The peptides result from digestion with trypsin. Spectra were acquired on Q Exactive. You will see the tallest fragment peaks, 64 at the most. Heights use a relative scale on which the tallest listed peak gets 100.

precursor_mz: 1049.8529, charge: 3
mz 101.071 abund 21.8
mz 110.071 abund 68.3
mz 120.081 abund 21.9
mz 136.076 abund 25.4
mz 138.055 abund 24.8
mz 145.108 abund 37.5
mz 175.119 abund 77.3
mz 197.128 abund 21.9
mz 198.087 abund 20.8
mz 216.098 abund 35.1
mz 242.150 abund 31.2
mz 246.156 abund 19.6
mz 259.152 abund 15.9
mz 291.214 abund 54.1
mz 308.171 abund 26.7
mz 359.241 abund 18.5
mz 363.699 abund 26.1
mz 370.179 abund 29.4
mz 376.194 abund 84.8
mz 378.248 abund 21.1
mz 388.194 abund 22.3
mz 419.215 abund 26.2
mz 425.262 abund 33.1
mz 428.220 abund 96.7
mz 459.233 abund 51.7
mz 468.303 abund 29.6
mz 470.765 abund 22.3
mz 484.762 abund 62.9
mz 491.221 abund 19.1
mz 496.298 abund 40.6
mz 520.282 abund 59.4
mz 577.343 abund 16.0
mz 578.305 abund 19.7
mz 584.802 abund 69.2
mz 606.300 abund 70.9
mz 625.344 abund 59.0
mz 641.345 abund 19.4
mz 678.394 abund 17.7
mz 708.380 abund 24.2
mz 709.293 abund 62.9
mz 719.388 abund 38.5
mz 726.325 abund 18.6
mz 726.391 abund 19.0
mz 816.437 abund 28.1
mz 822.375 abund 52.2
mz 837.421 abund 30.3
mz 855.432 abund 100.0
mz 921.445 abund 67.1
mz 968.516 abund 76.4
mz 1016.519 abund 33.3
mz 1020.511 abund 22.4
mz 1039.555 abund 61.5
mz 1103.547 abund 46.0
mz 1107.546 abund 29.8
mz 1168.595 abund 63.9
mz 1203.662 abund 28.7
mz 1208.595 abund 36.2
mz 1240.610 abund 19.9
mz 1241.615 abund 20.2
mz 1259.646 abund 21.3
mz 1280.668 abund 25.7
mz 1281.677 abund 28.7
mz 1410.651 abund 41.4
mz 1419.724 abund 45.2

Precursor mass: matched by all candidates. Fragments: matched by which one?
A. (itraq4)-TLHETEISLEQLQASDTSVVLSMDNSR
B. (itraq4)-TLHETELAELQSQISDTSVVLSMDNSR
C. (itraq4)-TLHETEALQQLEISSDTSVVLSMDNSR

Result: B, (itraq4)-TLHETELAELQSQISDTSVVLSMDNSR.

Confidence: near certain
Marked peaks:
101.07 → immonium Q
110.07 → immonium H
145.11 → whole tag
175.12 → y1
198.09 → int QS-H2O
216.10 → int QS
242.15 → int LQ
246.16 → b1
359.24 → b2
363.70 → b5(2+)
376.19 → y3
419.22 → b6-H2O(2+)
428.22 → b6(2+)
468.30 → a3
484.76 → b7(2+)
491.22 → y4
496.30 → b3
520.28 → b8(2+)
584.80 → b9(2+)
625.34 → b4
641.35 → b10(2+)
708.38 → b5-H2O
709.29 → y6
726.39 → b5
822.38 → y7
837.42 → b6-H2O
855.43 → b6
921.45 → y8
968.52 → b7
1020.51 → y9
1039.56 → b8
1107.55 → y10
1168.60 → b9
1208.60 → y11
1281.68 → b10
1410.65 → y13